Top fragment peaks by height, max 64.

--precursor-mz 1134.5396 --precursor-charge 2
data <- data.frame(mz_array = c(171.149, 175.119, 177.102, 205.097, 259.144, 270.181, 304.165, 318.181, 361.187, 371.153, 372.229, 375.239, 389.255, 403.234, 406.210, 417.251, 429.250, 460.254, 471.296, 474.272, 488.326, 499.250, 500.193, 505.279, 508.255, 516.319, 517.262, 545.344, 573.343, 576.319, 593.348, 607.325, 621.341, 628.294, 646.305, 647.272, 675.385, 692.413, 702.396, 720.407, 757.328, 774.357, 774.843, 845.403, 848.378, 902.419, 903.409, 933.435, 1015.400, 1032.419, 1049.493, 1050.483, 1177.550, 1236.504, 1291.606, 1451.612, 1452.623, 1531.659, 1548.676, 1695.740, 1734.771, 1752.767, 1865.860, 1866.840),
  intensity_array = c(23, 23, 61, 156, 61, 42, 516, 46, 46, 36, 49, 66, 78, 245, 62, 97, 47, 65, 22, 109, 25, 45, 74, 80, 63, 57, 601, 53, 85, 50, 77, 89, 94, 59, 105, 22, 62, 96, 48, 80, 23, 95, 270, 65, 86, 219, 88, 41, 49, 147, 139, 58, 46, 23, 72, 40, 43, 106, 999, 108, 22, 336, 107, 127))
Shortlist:
  GFVVLGFPC[+57.0215]NQFGAQEPGSEK (0.99)
PTMs: carbamidomethylation on C9; Formula: C102H150N26O31S; Calculated monoisotopic mass: 2267.0681 Da; Bonds covered: 15 of 20; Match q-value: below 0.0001; Neutral mass: 2267.065 Da; Residues the ladder does not order: G1-F2, P17-K21
Interpreted peaks: y5 at 517.262, y6 at 646.305, y7 at 774.357, y8 at 845.403, y9 at 902.419, y10 at 1049.493, y11 at 1177.550, y12 at 1291.606, y13 at 1451.612, y14 at 1548.676, y14(2+) at 774.843, y15 at 1695.740, y15(2+) at 848.378, y16 at 1752.767, y17 at 1865.860, y17(2+) at 933.435, b2 at 205.097, b3 at 304.165, b4 at 403.234, b5 at 516.319, b6 at 573.343, b7 at 720.407, y5-H2O at 499.250, y6-H2O at 628.294, y7-NH3 at 757.328, y14-NH3 at 1531.659, b7-H2O at 702.396, a2 at 177.102, a4 at 375.239, a5 at 488.326, a6 at 545.344, a7 at 692.413, VLG internal at 270.181, LGF internal at 318.181, EPGS internal at 371.153, VLGF internal at 417.251, PC[+57.0215]NQ internal at 500.193, y13 isotope at 1452.623

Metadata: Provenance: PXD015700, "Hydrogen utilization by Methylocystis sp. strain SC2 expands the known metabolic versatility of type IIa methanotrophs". Biological source: Methylocystis hydrogenophila. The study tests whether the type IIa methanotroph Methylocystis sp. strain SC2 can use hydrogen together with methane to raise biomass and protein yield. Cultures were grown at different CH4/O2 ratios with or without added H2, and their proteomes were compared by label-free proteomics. Sample details: strain: SC2; material: cells. Protease for the digest: trypsin. Acquisition was done on Q Exactive.